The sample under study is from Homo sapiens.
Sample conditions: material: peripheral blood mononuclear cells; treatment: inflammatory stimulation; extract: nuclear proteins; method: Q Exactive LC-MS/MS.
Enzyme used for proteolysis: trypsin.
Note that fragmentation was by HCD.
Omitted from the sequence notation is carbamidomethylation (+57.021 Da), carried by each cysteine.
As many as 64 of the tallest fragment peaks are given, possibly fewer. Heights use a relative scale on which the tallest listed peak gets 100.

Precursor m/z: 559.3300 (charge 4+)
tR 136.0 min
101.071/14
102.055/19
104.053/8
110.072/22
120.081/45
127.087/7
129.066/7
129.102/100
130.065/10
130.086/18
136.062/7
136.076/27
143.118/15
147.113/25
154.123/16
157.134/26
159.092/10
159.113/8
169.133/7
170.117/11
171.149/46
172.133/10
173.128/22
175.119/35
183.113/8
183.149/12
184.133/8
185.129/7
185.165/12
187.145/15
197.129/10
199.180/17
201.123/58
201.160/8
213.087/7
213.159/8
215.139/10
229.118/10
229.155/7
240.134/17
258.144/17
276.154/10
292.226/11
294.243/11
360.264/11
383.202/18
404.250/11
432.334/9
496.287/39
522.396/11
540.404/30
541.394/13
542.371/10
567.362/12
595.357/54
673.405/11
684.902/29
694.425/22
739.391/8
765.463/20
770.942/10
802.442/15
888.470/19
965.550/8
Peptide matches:
- RPEIVVATPGRLWELIKEK (confident)
Error: -1.7 ppm
Protein: ATP-dependent RNA helicase DDX24 (DDX24, Q9GZR7)
Protein positions: 437-455
Taxon: Homo sapiens
Measured neutral mass: 2233.291 Da
Annotated peaks: 147.113 = y1 | 276.154 = y2 | 404.250 = y3 | 684.902 = y11^2+ | 770.942 = y13^2+ | 383.202 = b3 | 496.287 = b4 | 595.357 = b5 | 694.425 = b6 | 765.463 = b7 | 129.102 = y1-H2O | 130.086 = y1-NH3 | 258.144 = y2-H2O | 240.134 = b4-NH3^2+ | 567.362 = a5 | 739.391 = int PGRLWE | 102.055 = immonium E | 159.092 = immonium W